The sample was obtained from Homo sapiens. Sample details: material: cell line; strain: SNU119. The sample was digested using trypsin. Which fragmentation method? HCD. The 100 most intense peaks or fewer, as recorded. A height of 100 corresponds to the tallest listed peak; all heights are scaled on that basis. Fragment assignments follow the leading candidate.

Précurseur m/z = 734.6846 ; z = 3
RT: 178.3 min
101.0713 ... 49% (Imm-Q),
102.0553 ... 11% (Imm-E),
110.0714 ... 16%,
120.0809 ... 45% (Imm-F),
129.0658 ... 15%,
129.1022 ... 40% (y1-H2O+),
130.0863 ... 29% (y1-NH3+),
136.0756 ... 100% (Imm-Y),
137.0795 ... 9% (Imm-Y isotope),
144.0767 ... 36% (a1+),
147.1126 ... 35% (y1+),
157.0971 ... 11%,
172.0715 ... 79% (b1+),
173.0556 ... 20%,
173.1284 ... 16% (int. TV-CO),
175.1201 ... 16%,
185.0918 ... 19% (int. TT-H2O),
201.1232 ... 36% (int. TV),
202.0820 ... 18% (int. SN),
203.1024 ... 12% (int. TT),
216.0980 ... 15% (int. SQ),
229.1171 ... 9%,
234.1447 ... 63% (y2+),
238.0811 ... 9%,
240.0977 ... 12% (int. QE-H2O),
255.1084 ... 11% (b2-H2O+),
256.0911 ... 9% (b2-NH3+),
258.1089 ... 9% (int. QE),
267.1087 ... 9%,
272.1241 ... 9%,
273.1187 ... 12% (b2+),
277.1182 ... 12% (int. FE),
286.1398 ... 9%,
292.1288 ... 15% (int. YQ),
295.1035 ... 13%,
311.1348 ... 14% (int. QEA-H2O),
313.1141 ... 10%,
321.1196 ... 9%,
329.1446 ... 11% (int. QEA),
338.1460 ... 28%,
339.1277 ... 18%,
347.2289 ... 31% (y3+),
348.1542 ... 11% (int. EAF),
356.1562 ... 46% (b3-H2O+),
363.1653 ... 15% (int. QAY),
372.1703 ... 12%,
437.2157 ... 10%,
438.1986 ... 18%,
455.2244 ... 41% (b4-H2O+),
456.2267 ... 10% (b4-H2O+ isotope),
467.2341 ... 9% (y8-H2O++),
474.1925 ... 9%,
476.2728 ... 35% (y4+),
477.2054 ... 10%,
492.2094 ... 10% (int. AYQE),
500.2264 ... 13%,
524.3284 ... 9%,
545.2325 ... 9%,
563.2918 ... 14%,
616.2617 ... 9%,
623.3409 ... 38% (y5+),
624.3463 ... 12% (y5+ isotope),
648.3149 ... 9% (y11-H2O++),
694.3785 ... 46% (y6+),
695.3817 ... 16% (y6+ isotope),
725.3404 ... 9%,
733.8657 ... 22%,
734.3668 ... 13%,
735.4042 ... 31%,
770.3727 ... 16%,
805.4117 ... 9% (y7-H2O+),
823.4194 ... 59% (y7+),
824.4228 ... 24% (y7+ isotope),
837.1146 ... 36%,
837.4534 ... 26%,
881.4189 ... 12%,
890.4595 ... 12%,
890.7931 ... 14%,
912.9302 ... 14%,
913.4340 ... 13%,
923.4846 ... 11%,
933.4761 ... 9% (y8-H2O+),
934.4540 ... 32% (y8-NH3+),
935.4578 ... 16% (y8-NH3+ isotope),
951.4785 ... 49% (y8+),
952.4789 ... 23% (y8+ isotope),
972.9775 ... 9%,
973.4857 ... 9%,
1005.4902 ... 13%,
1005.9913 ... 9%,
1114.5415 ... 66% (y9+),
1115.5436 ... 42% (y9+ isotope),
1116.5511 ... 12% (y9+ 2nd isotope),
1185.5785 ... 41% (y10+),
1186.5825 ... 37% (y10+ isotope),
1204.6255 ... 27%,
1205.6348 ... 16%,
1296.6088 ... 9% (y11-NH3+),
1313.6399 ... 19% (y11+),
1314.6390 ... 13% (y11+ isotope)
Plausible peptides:
1. (carb)-QTTVSNSQQAYQEAFEISK, probability 99%
Modified residues: carbamylation on the N-terminus; Elemental formula: C93H144N26O36; Calculated monoisotopic mass: 2201.0237 Da; Mass error: +3.8 ppm; Bonds covered: 13 of 18; Protein: 14-3-3 protein beta/alpha (YWHAB, P31946); Protein positions: 141-159; Measured neutral mass: 2201.032 Da; Residues whose order the peaks leave open: T3-Q8